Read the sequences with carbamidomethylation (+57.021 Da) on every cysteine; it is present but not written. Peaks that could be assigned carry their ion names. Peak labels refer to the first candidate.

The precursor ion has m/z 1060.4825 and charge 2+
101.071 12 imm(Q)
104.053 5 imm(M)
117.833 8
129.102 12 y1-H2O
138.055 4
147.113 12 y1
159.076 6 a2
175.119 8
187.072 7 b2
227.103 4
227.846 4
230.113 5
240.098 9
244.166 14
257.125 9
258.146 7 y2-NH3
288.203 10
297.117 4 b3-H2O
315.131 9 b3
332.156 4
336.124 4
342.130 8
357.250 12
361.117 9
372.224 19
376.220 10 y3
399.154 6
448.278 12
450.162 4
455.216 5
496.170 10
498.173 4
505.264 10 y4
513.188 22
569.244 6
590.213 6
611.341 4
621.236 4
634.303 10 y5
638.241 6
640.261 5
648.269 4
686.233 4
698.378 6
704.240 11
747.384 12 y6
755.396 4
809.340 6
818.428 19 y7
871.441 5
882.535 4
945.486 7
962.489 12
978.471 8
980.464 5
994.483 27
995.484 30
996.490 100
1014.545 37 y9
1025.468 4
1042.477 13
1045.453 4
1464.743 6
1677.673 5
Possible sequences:
1. GEQQGSM(ox)ENEPVALEETQK [99%]
Mods: oxidation on M7; Elemental formula: C85H138N24O37S; Calculated mass: 2118.9375 Da; Precursor error: +6.1 ppm; Bond coverage: 9 of 18; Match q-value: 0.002; Measured neutral mass: 2118.950 Da; Order not shown by the fragments: G1-E2, Q4-E10, P11-V12, T17-Q18

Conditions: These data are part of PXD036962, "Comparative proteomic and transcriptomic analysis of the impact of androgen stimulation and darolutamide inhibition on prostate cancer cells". Sample species: Homo sapiens. The enzyme used for digestion was trypsin. Instrument: Q Exactive Plus; fragmentation: HCD.